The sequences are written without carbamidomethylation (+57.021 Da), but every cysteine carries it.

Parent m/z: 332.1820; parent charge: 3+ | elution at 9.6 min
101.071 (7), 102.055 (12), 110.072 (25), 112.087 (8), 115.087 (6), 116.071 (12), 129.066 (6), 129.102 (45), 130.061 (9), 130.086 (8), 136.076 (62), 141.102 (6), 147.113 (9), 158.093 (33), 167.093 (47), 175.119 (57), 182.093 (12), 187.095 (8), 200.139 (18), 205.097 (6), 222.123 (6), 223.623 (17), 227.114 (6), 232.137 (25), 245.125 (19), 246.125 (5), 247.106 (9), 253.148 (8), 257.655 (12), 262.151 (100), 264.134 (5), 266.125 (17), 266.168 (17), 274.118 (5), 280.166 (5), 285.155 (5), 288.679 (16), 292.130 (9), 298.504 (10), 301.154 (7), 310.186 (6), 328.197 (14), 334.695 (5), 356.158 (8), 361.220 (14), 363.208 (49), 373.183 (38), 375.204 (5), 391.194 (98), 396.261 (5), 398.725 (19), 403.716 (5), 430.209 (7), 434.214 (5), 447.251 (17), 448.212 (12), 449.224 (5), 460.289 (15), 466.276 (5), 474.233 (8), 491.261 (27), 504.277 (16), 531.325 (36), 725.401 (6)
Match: AKQYLESR (prob. 0.99)
Calculated monoisotopic mass: 993.5243 Da
Precursor error: -0.2 ppm
Cleavages seen: 6 of 7
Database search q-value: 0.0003
Taxon: Salmo salar
Precursor neutral mass: 993.524 Da
Residues whose order the peaks leave open: A1-K2
Fragment assignments: 101.071 imm(Q); 102.055 imm(E); 112.087 imm(R-NH3); 136.076 imm(Y); 158.093 y1-NH3; 175.119 y1; 187.095 y3-H2O²⁺; 200.139 b2; 245.125 y2-NH3; 262.151 y2; 264.134 int. QY-CO; 292.130 int. QY; 310.186 b3-H2O; 328.197 b3; 373.183 y3-H2O; 391.194 y3; 474.233 b4-NH3; 491.261 b4; 504.277 y4

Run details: The sample under study is from Salmo salar. Conditions of this sample: material: blood serum. Digest: trypsin. How were the spectra acquired? On Q Exactive, using HCD.